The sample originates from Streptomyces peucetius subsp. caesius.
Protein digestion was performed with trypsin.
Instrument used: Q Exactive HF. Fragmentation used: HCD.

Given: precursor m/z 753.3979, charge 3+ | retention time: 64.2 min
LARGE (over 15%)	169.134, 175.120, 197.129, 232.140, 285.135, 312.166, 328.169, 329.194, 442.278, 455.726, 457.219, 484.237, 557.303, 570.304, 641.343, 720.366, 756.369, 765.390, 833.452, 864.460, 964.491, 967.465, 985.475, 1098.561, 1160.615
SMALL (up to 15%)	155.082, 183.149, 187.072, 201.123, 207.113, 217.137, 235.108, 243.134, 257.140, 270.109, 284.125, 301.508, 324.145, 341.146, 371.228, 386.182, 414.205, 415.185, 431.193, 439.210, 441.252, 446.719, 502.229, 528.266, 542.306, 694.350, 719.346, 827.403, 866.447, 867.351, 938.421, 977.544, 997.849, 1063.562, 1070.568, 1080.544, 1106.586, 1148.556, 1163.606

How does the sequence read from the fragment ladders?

Taking the precursor at m/z 753.3979 with its charge of 3+, we get a neutral mass of 2257.172 Da.

The y-ion series, read from the C-terminus, with a start of 19.018 (water plus a proton):
y1 175.120: +156.102 = R
y2 232.140: +57.020 = G
y3 329.194: +97.054 = P
y4 442.278: +113.084 = L/I
y5 557.303: +115.025 = D
y6 720.366: +163.063 = Y
y7 833.452: +113.086 = L/I
y8 964.491: +131.039 = M
y9 1063.562: +99.071 = V
y10 1160.615: +97.053 = P
From the last y ion to the whole peptide (MH+): 1097.56 = an unread stretch

Series: b; read from: N-terminus; start: a proton (1.007):
b2 285.135: +284.128 = a mass that would fit F + H
b3 386.182: +101.047 = T
b4 457.219: +71.037 = A
b5 570.304: +113.085 = L/I
b6 641.343: +71.039 = A
b7 756.369: +115.026 = D
b8 827.403: +71.034 = A
b10 985.475: +158.072 = a mass that would fit A + S, or G + T
b11 1098.561: +113.086 = L/I

Partial sequence: (284.128 Da)TALADA(158.072 Da)LPVMLYDLPGR. Each L may be isoleucine.

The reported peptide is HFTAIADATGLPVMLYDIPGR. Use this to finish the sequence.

Gap 284.128 -> HF (284.127)
Gap 158.072 -> TG (158.069)
Total: 2257.157 Da calculated, 2257.172 Da from the precursor.

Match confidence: 0.99
Annotation: 155.082 [internal PG], 169.134 [internal PV-CO], 175.120 [y1], 187.072 [internal AD], 197.129 [internal PV], 232.140 [y2], 257.140 [a2], 285.135 [b2], 312.166 [y3-NH3], 328.169 [internal PVM], 329.194 [y3], 386.182 [b3], 414.205 [b8++], 439.210 [b4-H2O], 441.252 [internal LPVM], 442.278 [y4], 455.726 [b9-H2O++], 457.219 [b4], 484.237 [b10-H2O++], 542.306 [a5], 557.303 [y5], 570.304 [b5], 641.343 [b6], 719.346 [internal PVMLYD], 720.366 [y6], 756.369 [b7], 827.403 [b8], 833.452 [y7], 964.491 [y8], 967.465 [b10-H2O], 985.475 [b10], 1063.562 [y9], 1070.568 [a11], 1080.544 [b11-H2O], 1098.561 [b11], 1160.615 [y10]